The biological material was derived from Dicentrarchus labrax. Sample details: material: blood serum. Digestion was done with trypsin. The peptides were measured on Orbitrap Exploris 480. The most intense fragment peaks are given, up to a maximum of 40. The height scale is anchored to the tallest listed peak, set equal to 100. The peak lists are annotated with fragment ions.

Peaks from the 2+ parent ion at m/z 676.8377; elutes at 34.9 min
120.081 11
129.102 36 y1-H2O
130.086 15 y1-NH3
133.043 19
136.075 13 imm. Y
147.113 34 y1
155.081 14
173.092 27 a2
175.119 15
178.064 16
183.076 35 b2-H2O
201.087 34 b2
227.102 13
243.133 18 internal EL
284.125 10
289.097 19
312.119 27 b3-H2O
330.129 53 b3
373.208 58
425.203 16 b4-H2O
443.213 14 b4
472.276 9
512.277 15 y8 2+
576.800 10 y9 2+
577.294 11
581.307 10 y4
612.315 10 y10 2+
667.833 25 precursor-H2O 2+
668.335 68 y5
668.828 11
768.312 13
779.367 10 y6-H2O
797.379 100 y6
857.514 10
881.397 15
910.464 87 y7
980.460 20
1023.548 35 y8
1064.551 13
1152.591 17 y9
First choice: EAELLESYRDK (confidence 99%)
Monoisotopic mass: 1351.6620 Da
Precursor error: -0.8 ppm
Matched intensity: 72%
Bonds covered: 8 of 10
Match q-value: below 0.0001
Source protein: Prothrombin (f2, A0A8C4GZK5)
Protein's organism: Dicentrarchus labrax